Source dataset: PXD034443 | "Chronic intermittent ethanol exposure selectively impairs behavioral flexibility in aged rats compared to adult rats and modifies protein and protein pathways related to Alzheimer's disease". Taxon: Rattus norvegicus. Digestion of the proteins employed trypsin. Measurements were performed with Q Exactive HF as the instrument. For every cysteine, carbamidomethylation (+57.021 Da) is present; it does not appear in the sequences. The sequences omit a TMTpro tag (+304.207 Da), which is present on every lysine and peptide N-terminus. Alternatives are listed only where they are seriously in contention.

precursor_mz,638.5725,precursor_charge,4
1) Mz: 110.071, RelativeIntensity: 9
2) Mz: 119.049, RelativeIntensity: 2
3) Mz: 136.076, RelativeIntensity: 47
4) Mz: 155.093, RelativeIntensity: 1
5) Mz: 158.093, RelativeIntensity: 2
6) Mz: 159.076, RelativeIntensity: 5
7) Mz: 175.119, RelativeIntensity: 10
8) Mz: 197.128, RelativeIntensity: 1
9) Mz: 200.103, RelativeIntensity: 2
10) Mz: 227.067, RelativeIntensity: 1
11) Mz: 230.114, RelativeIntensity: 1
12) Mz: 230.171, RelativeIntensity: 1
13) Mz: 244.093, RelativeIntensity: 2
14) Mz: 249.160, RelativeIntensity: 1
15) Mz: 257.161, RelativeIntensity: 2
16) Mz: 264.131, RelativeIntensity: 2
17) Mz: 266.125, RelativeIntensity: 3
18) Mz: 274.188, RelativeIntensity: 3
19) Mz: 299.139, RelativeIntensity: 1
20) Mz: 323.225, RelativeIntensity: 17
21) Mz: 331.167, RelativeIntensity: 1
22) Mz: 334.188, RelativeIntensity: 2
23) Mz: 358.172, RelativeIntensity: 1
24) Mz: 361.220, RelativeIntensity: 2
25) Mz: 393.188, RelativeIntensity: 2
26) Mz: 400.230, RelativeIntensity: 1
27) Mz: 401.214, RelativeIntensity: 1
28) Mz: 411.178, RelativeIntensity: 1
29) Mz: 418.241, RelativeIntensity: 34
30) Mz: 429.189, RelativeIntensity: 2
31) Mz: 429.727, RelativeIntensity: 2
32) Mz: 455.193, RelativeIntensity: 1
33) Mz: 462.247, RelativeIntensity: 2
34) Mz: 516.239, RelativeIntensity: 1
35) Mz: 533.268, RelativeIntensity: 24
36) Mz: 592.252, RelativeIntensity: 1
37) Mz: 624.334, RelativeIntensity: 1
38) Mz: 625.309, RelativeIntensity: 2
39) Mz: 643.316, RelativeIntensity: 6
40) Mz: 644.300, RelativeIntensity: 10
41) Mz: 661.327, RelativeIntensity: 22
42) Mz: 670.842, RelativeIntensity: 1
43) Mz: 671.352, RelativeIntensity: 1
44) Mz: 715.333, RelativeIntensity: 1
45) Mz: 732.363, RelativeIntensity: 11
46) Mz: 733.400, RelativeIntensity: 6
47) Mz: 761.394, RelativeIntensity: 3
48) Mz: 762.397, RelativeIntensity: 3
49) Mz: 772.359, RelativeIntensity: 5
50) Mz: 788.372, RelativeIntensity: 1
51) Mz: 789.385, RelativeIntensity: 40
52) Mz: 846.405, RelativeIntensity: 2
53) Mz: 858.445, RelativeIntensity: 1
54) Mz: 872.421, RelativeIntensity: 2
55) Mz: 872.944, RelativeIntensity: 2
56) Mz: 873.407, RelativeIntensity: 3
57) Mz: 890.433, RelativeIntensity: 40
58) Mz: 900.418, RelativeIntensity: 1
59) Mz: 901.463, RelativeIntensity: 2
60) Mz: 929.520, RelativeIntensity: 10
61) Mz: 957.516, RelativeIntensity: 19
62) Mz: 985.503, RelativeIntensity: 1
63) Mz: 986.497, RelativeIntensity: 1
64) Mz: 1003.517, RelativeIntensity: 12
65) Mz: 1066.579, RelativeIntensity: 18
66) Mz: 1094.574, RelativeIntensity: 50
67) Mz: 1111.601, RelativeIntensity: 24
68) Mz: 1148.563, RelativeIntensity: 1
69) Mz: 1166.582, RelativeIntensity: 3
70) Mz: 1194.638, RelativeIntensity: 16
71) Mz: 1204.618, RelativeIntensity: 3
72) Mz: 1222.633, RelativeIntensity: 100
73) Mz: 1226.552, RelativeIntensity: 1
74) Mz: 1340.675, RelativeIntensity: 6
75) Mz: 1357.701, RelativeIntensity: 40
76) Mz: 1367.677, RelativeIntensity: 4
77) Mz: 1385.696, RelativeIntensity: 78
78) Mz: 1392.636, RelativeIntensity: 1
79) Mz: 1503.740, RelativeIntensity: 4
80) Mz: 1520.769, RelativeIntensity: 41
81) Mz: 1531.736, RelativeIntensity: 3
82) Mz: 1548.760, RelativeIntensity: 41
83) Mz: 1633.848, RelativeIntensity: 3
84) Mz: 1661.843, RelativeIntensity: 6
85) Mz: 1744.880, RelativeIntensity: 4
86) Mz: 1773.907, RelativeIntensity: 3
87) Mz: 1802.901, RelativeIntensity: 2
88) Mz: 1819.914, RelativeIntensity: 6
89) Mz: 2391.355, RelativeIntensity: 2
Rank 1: MTSHPVHQYYLTGAQDGSVR
Reliability: almost certain
Calculated monoisotopic mass: 2550.2610 Da; Precursor mass error: -0.0 ppm; Share of listed intensity explained: 91%; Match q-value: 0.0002; Source protein: Dmx-like 2 (Dmxl2, F1M3W5); Position in protein: 2789-2808; Taxon: Rattus norvegicus; Order not shown by the fragments: M1-S3
Annotation: [(1222.633, "b(8)+"), (1385.696, "b(9)+"), (1094.574, "b(7)+"), (136.076, "imm. Y"), (1520.769, "a(10)+"), (1548.760, "b(10)+"), (1357.701, "a(9)+"), (789.385, "y(8)+"), (890.433, "y(9)+"), (418.241, "y(4)+"), (533.268, "y(5)+"), (661.327, "y(6)+"), (957.516, "b(6)+"), (1066.579, "a(7)+"), (1194.638, "a(8)+"), (1003.517, "y(10)+"), (732.363, "y(7)+"), (644.300, "y(6)-NH3+"), (175.119, "y(1)+"), (929.520, "a(6)+"), (110.071, "imm. H"), (733.400, "a(4)+"), (643.316, "y(17)+++"), (1661.843, "b(11)+"), (1819.914, "b(13)+"), (772.359, "y(8)-NH3+"), (159.076, "int(TG)"), (1744.880, "b(12)-H2O+"), (1367.677, "b(9)-H2O+"), (266.125, "int(HQ)"), (761.394, "b(4)+"), (1166.582, "y(11)+"), (1204.618, "b(8)-H2O+"), (1633.848, "a(11)+"), (274.188, "y(2)+"), (1531.736, "b(10)-NH3+"), (873.407, "y(9)-NH3+"), (872.944, "b(12)-H2O++"), (872.421, "y(9)-H2O+"), (361.220, "y(3)+"), (429.189, "int(HQY)"), (462.247, "int(PVHQ)"), (625.309, "int(PVHQY)"), (1802.901, "b(13)-NH3+"), (429.727, "b(5)++"), (158.093, "y(1)-NH3+"), (200.103, "int(AQ)"), (334.188, "int(HPV)"), (901.463, "b(13)-H2O++"), (244.093, "int(QD)"), (257.161, "y(2)-NH3+"), (230.114, "int(TGA)"), (788.372, "int(PVHQYY)"), (624.334, "b(3)+"), (400.230, "y(4)-H2O+"), (858.445, "b(5)+"), (358.172, "y(7)-NH3++"), (401.214, "y(4)-NH3+"), (516.239, "y(5)-NH3+"), (986.497, "y(10)-NH3+"), (1148.563, "y(11)-H2O+"), (455.193, "int(QYY)"), (985.503, "y(10)-H2O+"), (715.333, "y(7)-NH3+"), (197.128, "int(PV)"), (592.252, "int(HQYY)"), (331.167, "y(6)++")]